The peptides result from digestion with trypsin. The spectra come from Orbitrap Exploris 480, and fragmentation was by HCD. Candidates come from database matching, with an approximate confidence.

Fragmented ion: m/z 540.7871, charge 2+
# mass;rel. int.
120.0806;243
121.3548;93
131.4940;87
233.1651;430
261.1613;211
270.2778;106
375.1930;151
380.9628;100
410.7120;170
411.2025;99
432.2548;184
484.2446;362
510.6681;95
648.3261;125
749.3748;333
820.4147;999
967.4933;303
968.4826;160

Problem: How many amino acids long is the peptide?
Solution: The peptide is 9 residues long.

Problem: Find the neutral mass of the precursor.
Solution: Mass (neutral) 1079.560 Da, computed as (m/z − 1.00728) × 2.

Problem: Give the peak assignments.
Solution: 120.0806 = F immonium; 233.1651 = a2; 261.1613 = b2; 375.1930 = y6^2; 410.7120 = y7^2; 432.2548 = y3; 484.2446 = y8^2; 648.3261 = y5; 749.3748 = y6; 820.4147 = y7; 967.4933 = y8

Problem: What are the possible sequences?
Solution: IFATTDKER, probability 0.99